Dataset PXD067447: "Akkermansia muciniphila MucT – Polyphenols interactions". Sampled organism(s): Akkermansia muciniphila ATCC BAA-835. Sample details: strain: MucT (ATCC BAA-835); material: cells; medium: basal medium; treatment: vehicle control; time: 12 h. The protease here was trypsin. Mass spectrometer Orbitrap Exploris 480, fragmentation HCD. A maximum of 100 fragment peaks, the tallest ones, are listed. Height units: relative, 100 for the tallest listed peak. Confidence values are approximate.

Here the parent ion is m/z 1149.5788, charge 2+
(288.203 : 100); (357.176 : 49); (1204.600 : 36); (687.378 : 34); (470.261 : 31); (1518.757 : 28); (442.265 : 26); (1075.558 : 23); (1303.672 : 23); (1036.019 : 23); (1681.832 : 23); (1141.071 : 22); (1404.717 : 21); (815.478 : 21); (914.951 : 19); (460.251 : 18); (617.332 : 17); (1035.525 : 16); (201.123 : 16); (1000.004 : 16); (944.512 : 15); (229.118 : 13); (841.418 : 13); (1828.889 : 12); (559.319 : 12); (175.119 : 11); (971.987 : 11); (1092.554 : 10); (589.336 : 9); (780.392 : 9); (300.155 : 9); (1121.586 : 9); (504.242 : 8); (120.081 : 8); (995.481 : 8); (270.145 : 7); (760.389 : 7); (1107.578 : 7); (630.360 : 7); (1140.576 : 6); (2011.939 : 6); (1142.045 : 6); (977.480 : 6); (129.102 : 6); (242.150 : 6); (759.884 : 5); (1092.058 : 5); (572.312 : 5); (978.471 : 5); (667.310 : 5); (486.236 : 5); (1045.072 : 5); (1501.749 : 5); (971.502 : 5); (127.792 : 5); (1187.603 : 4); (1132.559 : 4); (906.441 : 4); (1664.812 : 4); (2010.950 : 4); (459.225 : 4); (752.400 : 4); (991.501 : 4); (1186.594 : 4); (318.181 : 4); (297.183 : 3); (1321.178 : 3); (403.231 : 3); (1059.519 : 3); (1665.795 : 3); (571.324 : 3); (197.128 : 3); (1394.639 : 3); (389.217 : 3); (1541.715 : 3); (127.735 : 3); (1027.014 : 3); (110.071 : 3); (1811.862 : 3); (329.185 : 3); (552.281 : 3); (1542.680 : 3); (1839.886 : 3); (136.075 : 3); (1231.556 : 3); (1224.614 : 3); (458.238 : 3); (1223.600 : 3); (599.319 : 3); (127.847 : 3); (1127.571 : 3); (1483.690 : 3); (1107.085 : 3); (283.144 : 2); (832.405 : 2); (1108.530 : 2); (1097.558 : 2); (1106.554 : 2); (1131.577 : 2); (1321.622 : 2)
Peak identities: y1 +R = 175.12 | y2 +I = 288.20 | y3 +D = 403.23 | y4 +G = 460.25 | y5 +V = 559.32 | y6 +A = 630.36 | y7 +G = 687.38 | y8 +K = 815.48 | y9 +E = 944.51 | y10 +M = 1075.56 | y11 +E = 1204.60 | y12 +V = 1303.67 | y13 +T = 1404.72 | y14 +N = 1518.76 | y14²⁺ = 759.88 | y15 +Y = 1681.83 | y15²⁺ = 841.42 | y16 +F = 1828.89 | y16²⁺ = 914.95 | y17²⁺ +L = 971.50 | y18²⁺ +G = 1000.00 | y19²⁺ +A = 1035.53 | y20²⁺ +I = 1092.06 | b2 +DI = 229.12 | b3 +A = 300.16 | b4 +G = 357.18 | b5 +L = 470.26 | b6 +F = 617.33 | b7 +Y = 780.39 | b9 +NT = 995.48 | b11 +VE = 1223.60 | b13 +ME = 1483.69 | b19 = 2010.95 | y11-H2O = 1186.59 | y14-NH3 = 1501.75 | y15-NH3 = 1664.81 | y15-H2O²⁺ = 832.41 | y16-NH3 = 1811.86 | y16-NH3²⁺ = 906.44 | y18-NH3²⁺ = 991.50 | y19-NH3²⁺ = 1027.01 | b6-H2O = 599.32 | b9-H2O = 977.48 | b9-NH3 = 978.47 | a2 = 201.12 | a4 = 329.19 | a5 = 442.27 | a6 = 589.34 | a7 = 752.40 | precursor-H2O²⁺ = 1140.58 | precursor-NH3²⁺ = 1141.07 | int. IAG = 242.15 | int. GLF = 318.18 | int. AGLF = 389.22 | imm. F = 120.08 | imm. Y = 136.08 | y14²⁺+i = 760.39 | y19²⁺+i = 1036.02 | y20²⁺+i = 1092.55 | y11-H2O+i = 1187.60 | b11+i = 1224.61 | b19+i = 2011.94
What it could be:
* DIAGLFYNTVEMEKGAVGDIR | high
Elemental formula: C101H160N26O33S | Calculated monoisotopic mass: 2297.1362 Da | Explained intensity: 84% | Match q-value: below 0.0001 | Protein: RNA helicase (Amuc_0452, B2UNH8) | Residues: 484-504